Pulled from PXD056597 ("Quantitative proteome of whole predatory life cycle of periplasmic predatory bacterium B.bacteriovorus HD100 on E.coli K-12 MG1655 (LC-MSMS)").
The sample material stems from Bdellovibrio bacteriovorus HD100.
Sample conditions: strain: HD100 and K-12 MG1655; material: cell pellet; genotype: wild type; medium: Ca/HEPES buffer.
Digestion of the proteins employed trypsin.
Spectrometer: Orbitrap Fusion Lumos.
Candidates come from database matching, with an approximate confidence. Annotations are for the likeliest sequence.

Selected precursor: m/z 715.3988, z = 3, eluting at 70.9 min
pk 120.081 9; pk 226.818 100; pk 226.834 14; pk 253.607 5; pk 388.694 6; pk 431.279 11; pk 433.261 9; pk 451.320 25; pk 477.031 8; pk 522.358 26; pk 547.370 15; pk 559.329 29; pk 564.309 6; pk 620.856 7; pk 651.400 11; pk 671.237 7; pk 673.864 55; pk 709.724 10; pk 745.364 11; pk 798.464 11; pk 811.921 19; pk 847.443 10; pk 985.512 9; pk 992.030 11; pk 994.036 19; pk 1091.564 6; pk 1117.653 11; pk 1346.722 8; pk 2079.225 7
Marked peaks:
| m/z | ion |
|---|---|
| 451.320 | y1 |
| 522.358 | y2 |
| 651.400 | y3 |
| 798.464 | y4 |
| 1117.653 | b7 |
| 559.329 | b7 2+ |
| 1346.722 | b9 |
| 673.864 | b9 2+ |
| 811.921 | b11 2+ |
| 847.443 | b12 2+ |
| 709.724 | p-NH3 3+ |
| 120.081 | immonium F |
Peptide call: [+304.2071]-RLESVLDNDFEAK[+304.2071] [90%]
Modified residues: a TMTpro tag on the N-terminus and a TMTpro tag on K13; Chemical formula: C82[13C]14H156N20[15N]4O30; Calculated monoisotopic mass: 2143.1770 Da; Cleavages seen: 5 of 12; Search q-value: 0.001; Protein: Possible GTP cyclohydrolase II (Bd1094, Q6MNY1); Residues: 22-34; Organism: Bdellovibrio bacteriovorus